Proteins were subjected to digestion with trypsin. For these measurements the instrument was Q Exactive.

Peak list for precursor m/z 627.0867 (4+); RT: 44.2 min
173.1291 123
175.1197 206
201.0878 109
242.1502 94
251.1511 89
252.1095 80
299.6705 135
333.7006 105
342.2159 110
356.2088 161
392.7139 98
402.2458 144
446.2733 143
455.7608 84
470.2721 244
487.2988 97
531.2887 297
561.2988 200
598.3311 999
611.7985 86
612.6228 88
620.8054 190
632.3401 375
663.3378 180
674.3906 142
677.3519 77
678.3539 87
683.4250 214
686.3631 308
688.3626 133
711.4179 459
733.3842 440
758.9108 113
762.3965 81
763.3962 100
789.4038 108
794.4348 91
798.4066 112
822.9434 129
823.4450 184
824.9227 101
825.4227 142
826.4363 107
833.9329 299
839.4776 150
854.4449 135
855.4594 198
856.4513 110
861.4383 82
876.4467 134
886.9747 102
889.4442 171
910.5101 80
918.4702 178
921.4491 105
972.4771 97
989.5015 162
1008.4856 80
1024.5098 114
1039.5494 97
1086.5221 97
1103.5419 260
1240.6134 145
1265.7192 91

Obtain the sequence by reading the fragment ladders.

The neutral mass is 2504.318 Da for the 4+ precursor at m/z 627.0867.

y series, read from the C-terminus, starting from water plus a proton (19.018):
y1 175.1197: +156.1019 = R
y3 402.2458: +227.1261 = a gap that fits A + R, or L/I + N, or Q + V (order open)
y4 531.2887: +129.0429 = E
y5 632.3401: +101.0514 = T
y6 733.3842: +101.0441 = T
y7 861.4383: +128.0541 = Q
y8 918.4702: +57.0319 = G
y9 989.5015: +71.0313 = A
y10 1103.5419: +114.0404 = N
y11 1240.6134: +137.0715 = H
Gap from the last y ion to MH+: 1264.71 = a gap, not read here

b ions read from the N-terminal end; the starting point is a proton (1.007):
b? 470.2721: +469.2648 = a gap, not read here
b? 598.3311: +128.0590 = Q
b? 711.4179: +113.0868 = L/I
b? 839.4776: +128.0597 = Q
b? 910.5101: +71.0325 = A
b? 1039.5494: +129.0393 = E
b? 1265.7192: +226.1698 = a mass that would fit L/I + L/I

Sequence with mass gaps: [gap 469.2648]QLQAE[gap 226.1698]HNAGQTTE[gap 227.1261]R. L = Leu or Ile.

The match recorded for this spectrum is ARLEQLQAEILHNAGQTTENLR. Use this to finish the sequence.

Gap 469.2648 -> ARLE (469.265)
Gap 226.1698 -> IL (226.168)
Gap 227.1261 -> NL (227.127)
Peptide mass: 2504.310 Da (calculated).

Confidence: almost certain
Interpreted peaks:
175.1197 → y1
201.0878 → internal AE
242.1502 → internal QL
251.1511 → internal LH
252.1095 → internal HN
299.6705 → b5(2+)
356.2088 → b6(2+)
402.2458 → y3
455.7608 → b8(2+)
470.2721 → b4
531.2887 → y4
598.3311 → b5
611.7985 → y11-H2O(2+)
620.8054 → y11(2+)
632.3401 → y5
677.3519 → y12(2+)
683.4250 → a6
711.4179 → b6
733.3842 → y6
758.9108 → b13(2+)
789.4038 → y14-H2O(2+)
794.4348 → b14(2+)
798.4066 → y14(2+)
822.9434 → b15(2+)
823.4450 → b15(2+) 13C
824.9227 → y15-H2O(2+)
825.4227 → y15-NH3(2+)
833.9329 → y15(2+)
839.4776 → b7
861.4383 → y7
886.9747 → b16(2+)
889.4442 → y16-NH3(2+)
910.5101 → b8
918.4702 → y8
972.4771 → y9-NH3
989.5015 → y9
1039.5494 → b9
1086.5221 → y10-NH3
1103.5419 → y10
1240.6134 → y11
1265.7192 → b11